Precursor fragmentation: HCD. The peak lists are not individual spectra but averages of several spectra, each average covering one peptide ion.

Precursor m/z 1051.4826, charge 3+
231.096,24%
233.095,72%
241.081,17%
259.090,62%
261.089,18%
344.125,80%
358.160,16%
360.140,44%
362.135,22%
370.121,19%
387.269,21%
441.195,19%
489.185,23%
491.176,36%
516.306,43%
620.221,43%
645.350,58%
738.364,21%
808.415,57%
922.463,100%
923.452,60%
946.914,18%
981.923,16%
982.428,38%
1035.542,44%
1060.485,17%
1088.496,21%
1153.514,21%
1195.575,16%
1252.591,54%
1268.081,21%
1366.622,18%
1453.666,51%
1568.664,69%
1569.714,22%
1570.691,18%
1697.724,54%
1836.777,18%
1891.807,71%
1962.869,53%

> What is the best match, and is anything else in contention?
MTKEEVEMLVAGHEDSNGC(cam)INYEELVR
Posterior probability: 98%

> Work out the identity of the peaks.
231.10,int EE-CO
233.10,b2
241.08,int EE-H2O
259.09,int EE
261.09,int EM
358.16,int EEV
387.27,y3
516.31,y4
645.35,y5
808.42,y6
922.46,y7
923.45,y7 isotope
981.92,y17++
1035.54,y8
1153.51,y20++
1195.58,y9
1252.59,y10
1366.62,y11
1453.67,y12
1568.66,y13
1697.72,y14
1891.81,y16
1962.87,y17

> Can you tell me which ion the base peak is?
The annotation at m/z 922.463 is y7, which stands for the last 7 residues (NYEELVR), charge 1+.

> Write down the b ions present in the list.
b2.

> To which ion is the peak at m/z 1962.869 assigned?
Peak m/z 1962.869 -> y17: the last 17 residues (AGHEDSNGCINYEELVR), charge 1+.